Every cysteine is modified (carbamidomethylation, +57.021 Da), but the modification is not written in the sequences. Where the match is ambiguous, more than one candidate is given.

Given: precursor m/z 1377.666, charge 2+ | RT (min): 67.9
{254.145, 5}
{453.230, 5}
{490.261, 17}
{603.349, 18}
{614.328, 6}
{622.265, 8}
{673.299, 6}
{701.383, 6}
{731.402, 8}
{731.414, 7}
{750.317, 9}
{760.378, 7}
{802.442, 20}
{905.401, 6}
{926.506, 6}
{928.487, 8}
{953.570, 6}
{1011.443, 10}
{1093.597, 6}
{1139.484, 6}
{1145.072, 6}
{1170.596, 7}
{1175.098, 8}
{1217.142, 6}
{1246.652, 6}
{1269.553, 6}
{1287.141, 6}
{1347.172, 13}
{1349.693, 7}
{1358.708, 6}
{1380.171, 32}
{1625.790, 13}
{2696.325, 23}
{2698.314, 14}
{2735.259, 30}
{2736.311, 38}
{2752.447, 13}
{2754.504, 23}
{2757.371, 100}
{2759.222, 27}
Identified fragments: {"y4": 490.261, "y5": 603.349, "y6": 731.402, "y7": 802.442, "y12": 1358.708, "b5": 622.265, "b6": 750.317, "b9": 1139.484, "y11-H2O++": 614.328}
Assignment: YCGQLQM(ox)IQ(deam)EQISNLEAQITDVR
Conf.: toss-up
Other possibilities: YCGQLQM(ox)IQEQISNLEAQITDVR selected as M+1 [long shot]; YCGQLQ(deam)M(ox)IQEQISNLEAQITDVR [long shot]
Protein: Keratin, type I cytoskeletal 9 (KRT9, P35527); Residues: 405-427; Taxon: Homo sapiens

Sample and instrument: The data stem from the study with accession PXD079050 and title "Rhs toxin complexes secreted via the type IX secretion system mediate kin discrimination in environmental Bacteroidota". The sample was obtained from Chryseobacterium nematophagum. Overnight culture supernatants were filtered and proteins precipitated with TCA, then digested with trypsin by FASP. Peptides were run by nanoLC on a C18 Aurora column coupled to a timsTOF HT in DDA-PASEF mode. Sample conditions: material: culture supernatant (secreted proteins); genotype: wild type; time: overnight culture; extract: TCA precipitation. Cleavage enzyme: trypsin. Source instrument: timsTOF HT.